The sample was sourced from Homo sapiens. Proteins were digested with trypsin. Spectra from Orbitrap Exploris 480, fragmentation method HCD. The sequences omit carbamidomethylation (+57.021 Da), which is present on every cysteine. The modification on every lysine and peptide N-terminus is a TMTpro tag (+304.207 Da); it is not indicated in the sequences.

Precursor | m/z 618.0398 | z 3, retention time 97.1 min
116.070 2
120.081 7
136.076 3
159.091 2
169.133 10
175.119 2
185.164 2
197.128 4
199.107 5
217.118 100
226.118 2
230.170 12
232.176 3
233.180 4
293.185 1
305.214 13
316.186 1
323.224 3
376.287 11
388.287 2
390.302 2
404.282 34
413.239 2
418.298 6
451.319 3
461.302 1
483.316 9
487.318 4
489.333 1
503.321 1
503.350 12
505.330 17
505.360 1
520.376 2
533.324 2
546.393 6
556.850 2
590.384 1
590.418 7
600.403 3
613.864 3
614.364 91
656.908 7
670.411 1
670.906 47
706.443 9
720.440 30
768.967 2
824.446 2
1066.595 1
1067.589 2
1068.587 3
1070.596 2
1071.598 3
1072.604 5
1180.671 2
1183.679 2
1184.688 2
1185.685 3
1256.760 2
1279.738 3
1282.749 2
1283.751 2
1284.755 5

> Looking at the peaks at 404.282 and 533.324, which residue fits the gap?
The spacing comes out at 129.042. That corresponds to glutamate (E), residue mass 129.043.

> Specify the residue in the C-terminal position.
Threonine, written T.

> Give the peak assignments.
120.081,immonium F
169.133,internal VP-CO
197.128,internal VP
199.107,y2-H2O
217.118,y2
305.214,whole tag
316.186,y3
376.287,a1
404.282,b1
413.239,y4
483.316,b3²⁺
505.330,a2
533.324,b2
556.850,b4²⁺
614.364,b5²⁺
670.906,b6²⁺
720.440,b7²⁺
768.967,b8²⁺
824.446,internal EKFD

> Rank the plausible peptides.
VEKFDLVPVPT
Est. probability: 0.99

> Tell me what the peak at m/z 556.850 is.
Peak at m/z 556.850, assigned b4²⁺: the first 4 residues (VEKF), charge 2+.